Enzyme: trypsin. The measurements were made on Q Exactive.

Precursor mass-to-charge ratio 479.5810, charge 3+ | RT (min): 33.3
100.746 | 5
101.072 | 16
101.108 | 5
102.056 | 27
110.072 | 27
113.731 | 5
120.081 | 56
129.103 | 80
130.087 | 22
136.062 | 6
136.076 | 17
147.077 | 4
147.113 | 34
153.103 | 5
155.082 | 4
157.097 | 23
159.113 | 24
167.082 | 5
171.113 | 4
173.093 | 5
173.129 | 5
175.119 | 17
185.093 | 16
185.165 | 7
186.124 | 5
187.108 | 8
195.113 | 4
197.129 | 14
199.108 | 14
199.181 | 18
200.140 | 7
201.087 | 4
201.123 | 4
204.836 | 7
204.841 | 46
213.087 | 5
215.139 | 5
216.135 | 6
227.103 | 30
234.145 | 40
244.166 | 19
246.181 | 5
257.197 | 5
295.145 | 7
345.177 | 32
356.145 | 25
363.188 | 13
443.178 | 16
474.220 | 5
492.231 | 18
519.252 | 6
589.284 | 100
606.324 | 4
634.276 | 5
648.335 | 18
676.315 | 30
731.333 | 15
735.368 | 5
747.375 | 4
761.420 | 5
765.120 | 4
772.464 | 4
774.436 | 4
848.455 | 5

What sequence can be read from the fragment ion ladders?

With a charge of 3+, the precursor at m/z 479.5810 amounts to 1435.721 Da as a neutral molecule.

Starting from water plus a proton (19.018), the y series reads from the C-terminus:
y1 147.113: +128.095 = K
y2 234.145: +87.032 = S
y3 363.188: +129.043 = E
y4 492.231: +129.043 = E
y5 589.284: +97.053 = P
y6 676.315: +87.031 = S
The whole peptide (MH+) lies 760.41 above the last y ion, matching a gap, left open

The b-ion series, read from the N-terminus, with a start of 1.007 (one proton):
b2 257.197: +256.190 = possibly K + K
b ion 648.335: +391.138 = a gap, left open
b ion 761.420: +113.085 = L/I
b ion 848.455: +87.035 = S

So far the sequence reads [256.190][391.138]LSPEESK, with masses in place of the unread parts. L is written for L/I.

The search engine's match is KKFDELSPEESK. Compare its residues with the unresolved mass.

256.190 = KK (calculated 256.190)
391.138 = FDE (calculated 391.138)
Whole peptide: calculated 1435.719 Da, measured 1435.721.

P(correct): 0.99
Fragment matches: a1 at 101.108 | Imm-E at 102.056 | Imm-F at 120.081 | b2 2+ at 129.103 | y1-NH3 at 130.087 | y1 at 147.113 | internal SP-CO at 157.097 | internal SP-H2O at 167.082 | y3-H2O 2+ at 173.093 | internal LS-CO at 173.129 | internal SP at 185.093 | internal PE-CO at 199.108 | internal LS at 201.123 | y2-H2O at 216.135 | internal PE at 227.103 | y2 at 234.145 | b2 at 257.197 | y5 2+ at 295.145 | y3-H2O at 345.177 | internal PEE at 356.145 | y3 at 363.188 | internal SPEE at 443.178 | y4-H2O at 474.220 | y4 at 492.231 | y5 at 589.284 | b5 at 648.335 | y6 at 676.315 | b6 at 761.420 | b7 at 848.455